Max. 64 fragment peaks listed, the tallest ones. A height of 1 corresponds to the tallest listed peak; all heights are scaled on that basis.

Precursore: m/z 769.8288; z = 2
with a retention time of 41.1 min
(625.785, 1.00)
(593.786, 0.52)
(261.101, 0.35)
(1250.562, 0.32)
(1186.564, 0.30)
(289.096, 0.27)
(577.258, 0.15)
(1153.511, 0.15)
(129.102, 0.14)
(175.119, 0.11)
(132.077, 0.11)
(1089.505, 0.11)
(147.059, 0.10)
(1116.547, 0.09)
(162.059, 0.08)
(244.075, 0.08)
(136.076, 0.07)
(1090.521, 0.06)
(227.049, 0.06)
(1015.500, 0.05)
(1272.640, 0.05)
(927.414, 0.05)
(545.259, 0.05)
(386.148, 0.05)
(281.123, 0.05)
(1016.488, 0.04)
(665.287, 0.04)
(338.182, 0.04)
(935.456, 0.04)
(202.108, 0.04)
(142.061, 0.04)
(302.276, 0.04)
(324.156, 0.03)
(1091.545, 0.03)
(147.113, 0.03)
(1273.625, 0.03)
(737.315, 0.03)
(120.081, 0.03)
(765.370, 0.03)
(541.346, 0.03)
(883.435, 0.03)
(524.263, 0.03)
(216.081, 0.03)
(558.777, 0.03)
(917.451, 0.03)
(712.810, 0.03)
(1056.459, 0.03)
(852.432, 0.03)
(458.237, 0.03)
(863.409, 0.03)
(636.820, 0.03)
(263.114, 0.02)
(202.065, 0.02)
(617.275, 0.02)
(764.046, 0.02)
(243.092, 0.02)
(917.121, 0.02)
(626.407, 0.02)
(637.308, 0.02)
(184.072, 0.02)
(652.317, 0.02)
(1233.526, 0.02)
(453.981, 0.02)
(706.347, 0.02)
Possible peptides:
#1 NC[+71.0371]PPEQM[+15.9949]QWYR (0.90)
Theoretical neutral mass: 1537.6442 Da | Intensity explained: 68% | Protein: Light harvesting complex protein (LHCP5, D8LDI3) | Position in protein: 83-93 | Organism: Ectocarpus siliculosus | Observed mass: 1537.643 Da | Residues the ladder does not order: Q6-M7
Marked peaks:
(625.785, 1.00) = y9++
(593.786, 0.52) = y9-CH4SO++
(261.101, 0.35) = a2
(1250.562, 0.32) = y9
(1186.564, 0.30) = y9-CH4SO
(289.096, 0.27) = b2
(577.258, 0.15) = y8++
(1153.511, 0.15) = y8
(129.102, 0.14) = ?
(175.119, 0.11) = y1
(132.077, 0.11) = ?
(1089.505, 0.11) = y8-CH4SO
(147.059, 0.10) = ?
(1116.547, 0.09) = ?
(162.059, 0.08) = ?
(244.075, 0.08) = ?
(136.076, 0.07) = imm(Y)
(1090.521, 0.06) = ?
(227.049, 0.06) = ?
(1015.500, 0.05) = ?
(1272.640, 0.05) = ?
(927.414, 0.05) = y6
(545.259, 0.05) = y8-CH4SO++
(386.148, 0.05) = b3
(281.123, 0.05) = ?
(1016.488, 0.04) = ?
(665.287, 0.04) = ?
(338.182, 0.04) = y2
(935.456, 0.04) = ?
(202.108, 0.04) = ?
(142.061, 0.04) = ?
(302.276, 0.04) = ?
(324.156, 0.03) = internal PPE
(1091.545, 0.03) = ?
(147.113, 0.03) = ?
(1273.625, 0.03) = ?
(737.315, 0.03) = ?
(120.081, 0.03) = ?
(765.370, 0.03) = ?
(541.346, 0.03) = ?
(883.435, 0.03) = ?
(524.263, 0.03) = y3
(216.081, 0.03) = ?
(558.777, 0.03) = ?
(917.451, 0.03) = ?
(712.810, 0.03) = y10++
(1056.459, 0.03) = y7
(852.432, 0.03) = ?
(458.237, 0.03) = ?
(863.409, 0.03) = ?
(636.820, 0.03) = ?
(263.114, 0.02) = ?
(202.065, 0.02) = ?
(617.275, 0.02) = y9-NH3++
(764.046, 0.02) = ?
(243.092, 0.02) = ?
(917.121, 0.02) = ?
(626.407, 0.02) = ?
(637.308, 0.02) = ?
(184.072, 0.02) = ?
(652.317, 0.02) = y4
(1233.526, 0.02) = y9-NH3
(453.981, 0.02) = ?
(706.347, 0.02) = ?

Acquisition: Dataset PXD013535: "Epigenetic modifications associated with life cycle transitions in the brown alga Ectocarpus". Taxonomy: Ectocarpus siliculosus. Recorded for this sample: strain: Ec32; material: histones from isolated nuclei; extract: acid-extracted histones, SDS-PAGE gel band, protease digest. The protein sample was treated with trypsin for digestion. Setup: Q Exactive HF-X, HCD.